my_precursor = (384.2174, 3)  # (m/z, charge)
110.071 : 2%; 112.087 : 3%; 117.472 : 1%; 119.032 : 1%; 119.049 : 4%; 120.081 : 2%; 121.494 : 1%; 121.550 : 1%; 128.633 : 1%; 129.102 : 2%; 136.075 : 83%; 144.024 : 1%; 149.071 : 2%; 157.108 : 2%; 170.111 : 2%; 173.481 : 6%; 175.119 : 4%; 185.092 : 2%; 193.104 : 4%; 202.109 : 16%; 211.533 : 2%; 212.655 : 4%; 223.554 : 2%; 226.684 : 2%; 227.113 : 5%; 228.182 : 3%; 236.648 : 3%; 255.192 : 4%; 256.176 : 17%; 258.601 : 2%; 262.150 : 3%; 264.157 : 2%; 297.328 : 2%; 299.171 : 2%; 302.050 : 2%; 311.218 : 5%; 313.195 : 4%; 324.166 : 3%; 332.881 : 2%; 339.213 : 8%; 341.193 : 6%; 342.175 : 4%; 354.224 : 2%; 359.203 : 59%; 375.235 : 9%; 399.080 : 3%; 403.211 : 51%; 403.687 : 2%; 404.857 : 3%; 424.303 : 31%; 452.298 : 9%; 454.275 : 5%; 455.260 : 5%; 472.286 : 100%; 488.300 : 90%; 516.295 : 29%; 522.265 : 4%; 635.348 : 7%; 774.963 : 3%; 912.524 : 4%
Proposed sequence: RVM(+15.99)LYPSRI (99%)
Mods: oxidation on M3 | Calculated monoisotopic mass: 1149.6328 Da | Mass error: -2.2 ppm | Intensity explained: 70% | Backbone bonds with an ion: 5 of 8 | Protein match: Large ribosomal subunit protein eL33 (RPL35A, P18077) | Residues: 102-110 | Organism: Homo sapiens | Precursor neutral mass: 1149.630 Da | Residues the ladder does not order: R1-V2, S7-I9
Peak annotations: [(375.235, "y3"), (472.286, "y4"), (236.648, "y4 2+"), (635.348, "y5"), (256.176, "b2"), (403.211, "b3"), (202.109, "b3 2+"), (516.295, "b4"), (454.275, "y4-H2O"), (455.260, "y4-NH3"), (120.081, "b2-NH3 2+"), (339.213, "b3-CH4SO"), (193.104, "b3-H2O 2+"), (452.298, "b4-CH4SO"), (228.182, "a2"), (488.300, "a4"), (185.092, "int(PS)"), (341.193, "int(PSR)"), (112.087, "immonium R-NH3"), (136.075, "immonium Y")]

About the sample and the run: This one is from Homo sapiens. Sample details: run type: fraction series; strain: SK-N-MC expressing HLA-A*02:01; material: cells; health: Ewing sarcoma; treatment: untreated; extract: HLA class I peptides (bb7.2 immunoprecipitation); fraction: 10. Protease digestion: not performed. The data come from Orbitrap Fusion.